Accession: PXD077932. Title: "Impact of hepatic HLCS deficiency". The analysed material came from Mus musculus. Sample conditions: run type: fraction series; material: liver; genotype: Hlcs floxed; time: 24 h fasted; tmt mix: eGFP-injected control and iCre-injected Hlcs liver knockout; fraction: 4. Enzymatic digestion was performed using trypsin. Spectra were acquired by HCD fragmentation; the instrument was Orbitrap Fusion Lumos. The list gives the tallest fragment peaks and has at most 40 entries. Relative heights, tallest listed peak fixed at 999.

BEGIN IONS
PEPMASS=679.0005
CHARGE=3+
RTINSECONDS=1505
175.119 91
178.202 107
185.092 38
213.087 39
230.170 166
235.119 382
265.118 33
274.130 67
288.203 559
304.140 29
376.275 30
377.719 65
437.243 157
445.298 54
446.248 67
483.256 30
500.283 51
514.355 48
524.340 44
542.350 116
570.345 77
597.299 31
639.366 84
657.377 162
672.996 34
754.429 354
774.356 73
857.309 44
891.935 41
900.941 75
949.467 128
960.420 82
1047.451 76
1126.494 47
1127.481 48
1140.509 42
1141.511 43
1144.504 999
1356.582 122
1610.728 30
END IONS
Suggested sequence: HPSK[TMT6plex]PDPSGEC[Carbamidomethyl]NPDLR
Certainty: almost certain, 99%
Mods: a TMT 6/10/11-plex tag on K4 and carbamidomethylation on C11
Molecular formula: C82[13C]4H136N25[15N]O29S
Calculated mass: 2033.9792 Da
Error: +0.2 ppm
Backbone bonds with an ion: 10 of 15
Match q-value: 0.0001
Source protein: Histone-binding protein RBBP4 (Rbbp4, Q60972)
Residues whose order the peaks leave open: S3-K4, P5-D6, G9-E10, C11-N12, P13-D14
Peak identities: 175.119 [y1+]; 185.092 [int. PS]; 213.087 [int. PD]; 230.170 [cleaved tag]; 235.119 [b2+]; 288.203 [y2+]; 304.140 [b3-H2O+]; 437.243 [b6-H2O++]; 445.298 [int. SK[TMT6plex]]; 446.248 [b6++]; 483.256 [y4-NH3+]; 500.283 [y4+]; 524.340 [int. PSK[TMT6plex]-H2O]; 542.350 [int. PSK[TMT6plex]]; 570.345 [int. K[TMT6plex]PD]; 597.299 [y5-NH3+]; 657.377 [int. SK[TMT6plex]PD]; 672.996 [precursor-H2O+++]; 754.429 [int. PSK[TMT6plex]PD]; 774.356 [y6+]; 891.935 [y14-H2O++]; 900.941 [y14++]; 949.467 [y15++]; 960.420 [y8+]; 1047.451 [y9+]; 1126.494 [y10-H2O+]; 1127.481 [y10-NH3+]; 1144.504 [y10+]; 1356.582 [y12+]